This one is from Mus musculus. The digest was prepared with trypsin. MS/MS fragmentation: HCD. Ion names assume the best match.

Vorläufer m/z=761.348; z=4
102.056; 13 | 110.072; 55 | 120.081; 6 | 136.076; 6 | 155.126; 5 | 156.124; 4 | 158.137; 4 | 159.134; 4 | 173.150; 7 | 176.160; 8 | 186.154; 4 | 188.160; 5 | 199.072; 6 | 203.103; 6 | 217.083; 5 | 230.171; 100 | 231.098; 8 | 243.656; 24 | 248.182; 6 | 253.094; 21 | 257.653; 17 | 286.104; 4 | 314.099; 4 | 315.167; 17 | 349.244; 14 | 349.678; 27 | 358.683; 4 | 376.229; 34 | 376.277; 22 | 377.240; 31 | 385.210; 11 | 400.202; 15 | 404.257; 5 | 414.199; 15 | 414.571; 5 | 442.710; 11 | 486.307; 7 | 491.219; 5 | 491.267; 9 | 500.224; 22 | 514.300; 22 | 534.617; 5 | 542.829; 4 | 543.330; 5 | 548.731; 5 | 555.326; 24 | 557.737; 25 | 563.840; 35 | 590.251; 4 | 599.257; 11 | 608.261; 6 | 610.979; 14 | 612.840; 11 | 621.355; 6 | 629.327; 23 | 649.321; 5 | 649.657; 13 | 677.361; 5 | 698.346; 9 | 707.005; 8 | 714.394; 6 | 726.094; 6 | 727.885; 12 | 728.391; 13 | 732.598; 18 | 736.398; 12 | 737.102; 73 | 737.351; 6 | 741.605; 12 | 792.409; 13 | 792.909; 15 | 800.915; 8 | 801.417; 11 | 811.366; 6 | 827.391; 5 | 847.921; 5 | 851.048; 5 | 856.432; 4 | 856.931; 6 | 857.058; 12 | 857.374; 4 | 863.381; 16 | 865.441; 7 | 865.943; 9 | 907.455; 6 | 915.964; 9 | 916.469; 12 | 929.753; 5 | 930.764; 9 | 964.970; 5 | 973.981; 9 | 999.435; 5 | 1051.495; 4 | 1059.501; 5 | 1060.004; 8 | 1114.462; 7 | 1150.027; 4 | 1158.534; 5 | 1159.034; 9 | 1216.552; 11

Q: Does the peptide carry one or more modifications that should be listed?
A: Yes. On the peptide: a TMT 6/10/11-plex tag on the N-terminus, phosphorylation on S4 and a TMT 6/10/11-plex tag on K20.

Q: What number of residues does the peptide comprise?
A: 20 residues in total.

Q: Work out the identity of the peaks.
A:
376.28 y1
404.26 y4++
563.84 y6++
376.23 y6+++
621.36 y7++
414.57 y7+++
736.40 y9++
491.27 y9+++
800.92 y10++
865.44 y11++
915.96 y12++
610.98 y12+++
649.32 y13+++
1059.50 y15++
377.24 b1
514.30 b2
257.65 b2++
629.33 b3
315.17 b3++
555.33 y6-NH3++
612.84 y7-NH3++
677.36 y8-NH3++
727.89 y9-NH3++
792.41 y10-NH3++
856.43 y11-H2O++
856.93 y11-NH3++
907.46 y12-NH3++
964.97 y13-NH3++
1158.53 y17-H3PO4++
698.35 b4-H3PO4
349.68 b4-H3PO4++
827.39 b5-H3PO4
414.20 b5-H3PO4++
442.71 b6-H3PO4++
999.44 b7-H3PO4
500.22 b7-H3PO4++
1114.46 b8-H3PO4
557.74 b8-H3PO4++
608.26 b9-H3PO4++
349.24 a1
486.31 a2
199.07 DT-H2O internal
203.10 TE-CO internal
217.08 DT internal
231.10 TE internal
253.09 HD internal
102.06 Imm-E
110.07 Imm-H
120.08 Imm-F
136.08 Imm-Y
230.17 intact tag
728.39 y9-NH3++ 13C
792.91 y10-NH3++ 13C
801.42 y10++ 13C
865.94 y11++ 13C
916.47 y12++ 13C
1060.00 y15++ 13C
1159.03 y17-H3PO4++ 13C

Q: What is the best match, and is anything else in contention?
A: (tmt)-FHDS(ph)EGDDTEETEDYRQFRK(tmt)
Est. probability: 0.99

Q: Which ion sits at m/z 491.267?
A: m/z 491.267, ion y9+++, the last 9 residues (TEDYRQFRK), charge 3+.

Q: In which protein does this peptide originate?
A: Bcl-2-associated transcription factor 1 (Bclaf1, Q8K019), residues 392 to 411.